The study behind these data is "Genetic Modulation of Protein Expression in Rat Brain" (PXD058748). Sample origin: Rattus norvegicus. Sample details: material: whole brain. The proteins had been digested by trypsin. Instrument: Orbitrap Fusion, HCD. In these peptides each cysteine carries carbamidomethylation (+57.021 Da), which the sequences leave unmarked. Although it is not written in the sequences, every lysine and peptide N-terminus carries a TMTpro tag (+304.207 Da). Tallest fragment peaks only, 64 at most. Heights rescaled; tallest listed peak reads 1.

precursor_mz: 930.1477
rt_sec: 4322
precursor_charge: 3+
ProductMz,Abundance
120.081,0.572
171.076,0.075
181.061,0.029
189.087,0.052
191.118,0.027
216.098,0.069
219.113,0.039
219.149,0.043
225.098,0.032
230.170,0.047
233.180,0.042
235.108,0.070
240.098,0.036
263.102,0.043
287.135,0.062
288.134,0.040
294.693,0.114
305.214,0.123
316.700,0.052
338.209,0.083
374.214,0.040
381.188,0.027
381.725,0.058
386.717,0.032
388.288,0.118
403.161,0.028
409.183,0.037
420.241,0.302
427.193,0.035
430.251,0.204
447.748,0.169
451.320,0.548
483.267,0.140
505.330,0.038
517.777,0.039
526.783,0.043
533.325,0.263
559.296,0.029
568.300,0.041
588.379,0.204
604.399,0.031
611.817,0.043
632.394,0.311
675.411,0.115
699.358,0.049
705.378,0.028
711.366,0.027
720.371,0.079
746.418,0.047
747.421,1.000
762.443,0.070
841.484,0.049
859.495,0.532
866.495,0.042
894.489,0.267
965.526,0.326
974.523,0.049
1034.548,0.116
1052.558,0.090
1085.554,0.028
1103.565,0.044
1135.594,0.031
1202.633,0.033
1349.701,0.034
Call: DLVDFASTSQAFVEDPSSHK
Certainty: 99%
Also possible: n/a
Modified residues: only the fixed ones
Precursor mass error: +0.0 ppm
Matched intensity: 83%
Bonds covered: 16 of 19
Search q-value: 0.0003
Neutral mass: 2787.421 Da
Peak identities: 120.081: immonium F, 171.076: internal-ST-H2O, 189.087: internal-ST, 191.118: internal-FA-CO, 216.098: internal-SQ, 219.113: internal-FA, 225.098: internal-SH, 235.108: internal-DF-CO, 263.102: internal-DF, 287.135: internal-SQA, 294.693: y2²⁺, 305.214: cleaved tag, 338.209: y3²⁺, 381.725: y4²⁺, 409.183: internal-PSSH, 420.241: b1, 430.251: y5²⁺, 451.320: y1, 505.330: a2, 533.325: b2, 588.379: y2, 604.399: a3, 632.394: b3, 675.411: y3, 747.421: b4, 762.443: y4, 841.484: y5-H2O, 859.495: y5, 866.495: a5, 894.489: b5, 965.526: b6, 974.523: y6, 1034.548: b7-H2O, 1052.558: b7, 1085.554: y7-H2O, 1103.565: y7, 1135.594: b8-H2O, 1202.633: y8, 1349.701: y9